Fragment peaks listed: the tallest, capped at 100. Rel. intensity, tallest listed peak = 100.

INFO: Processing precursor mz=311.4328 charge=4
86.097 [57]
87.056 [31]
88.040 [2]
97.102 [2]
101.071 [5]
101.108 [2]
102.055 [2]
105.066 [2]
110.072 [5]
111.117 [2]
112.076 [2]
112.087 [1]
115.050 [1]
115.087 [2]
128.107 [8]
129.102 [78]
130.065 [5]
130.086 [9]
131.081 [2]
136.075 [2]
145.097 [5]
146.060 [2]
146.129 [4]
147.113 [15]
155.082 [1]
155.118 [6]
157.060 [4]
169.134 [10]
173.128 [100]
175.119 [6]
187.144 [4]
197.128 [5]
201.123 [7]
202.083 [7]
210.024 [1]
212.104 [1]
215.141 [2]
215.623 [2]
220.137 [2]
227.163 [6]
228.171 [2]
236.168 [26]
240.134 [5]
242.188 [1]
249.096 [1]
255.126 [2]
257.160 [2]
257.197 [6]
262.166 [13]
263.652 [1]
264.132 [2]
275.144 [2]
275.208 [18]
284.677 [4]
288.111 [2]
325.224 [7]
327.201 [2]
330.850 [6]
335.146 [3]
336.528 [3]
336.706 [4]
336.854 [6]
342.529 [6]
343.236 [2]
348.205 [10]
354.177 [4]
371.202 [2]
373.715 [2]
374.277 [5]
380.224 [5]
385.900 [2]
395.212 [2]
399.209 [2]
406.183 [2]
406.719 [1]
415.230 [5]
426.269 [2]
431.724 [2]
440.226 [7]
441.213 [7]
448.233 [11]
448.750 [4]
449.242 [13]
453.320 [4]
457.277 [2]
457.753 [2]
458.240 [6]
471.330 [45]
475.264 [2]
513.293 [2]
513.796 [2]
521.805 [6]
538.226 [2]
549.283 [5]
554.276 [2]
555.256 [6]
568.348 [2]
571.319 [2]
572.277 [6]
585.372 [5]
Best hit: SIKQNSNPVKK, fairly confident
Elemental formula: C53H95N17O17
Precursor error: -5.7 ppm
Backbone bonds with an ion: 10 of 10
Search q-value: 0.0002
Protein match: Zinc finger protein 184 (ZNF184, Q99676)
Protein positions: 208-218
Taxon: Homo sapiens
Order taken from the database: none
What each peak is: 147.113 -> y1 +K, 275.208 -> y2 +K, 374.277 -> y3 +V, 471.330 -> y4 +P, 236.168 -> y4++, 585.372 -> y5 +N, 336.706 -> y6++ +S, 457.753 -> y8++ +QN, 521.805 -> y9++ +K, 348.205 -> y9+++, 385.900 -> y10+++ +I, 201.123 -> b2 +SI, 457.277 -> b4 +KQ, 571.319 -> b5 +N, 129.102 -> y1-H2O, 130.086 -> y1-NH3, 257.197 -> y2-H2O, 453.320 -> y4-H2O, 568.348 -> y5-NH3, 284.677 -> y5-NH3++, 448.750 -> y8-H2O++, 449.242 -> y8-NH3++, 513.293 -> y9-NH3++, 220.137 -> b4-H2O++, 173.128 -> a2, 169.134 -> int(PV-CO), 197.128 -> int(PV), 202.083 -> int(NS), 212.104 -> int(NP), 228.171 -> int(VK), 242.188 -> int(IK), 257.160 -> int(KQ), 325.224 -> int(PVK), 371.202 -> int(KQN), 458.240 -> int(KQNS), 86.097 -> immonium L/I, 87.056 -> immonium N, 101.071 -> immonium Q, 101.108 -> immonium K

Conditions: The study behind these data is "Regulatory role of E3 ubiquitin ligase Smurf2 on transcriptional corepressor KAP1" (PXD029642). Taxon: Homo sapiens. Experimental condition: strain: HEK293T; material: cells; genotype: FLAG-KAP1 overexpression. The digestion used trypsin. Measured on Q Exactive (HCD).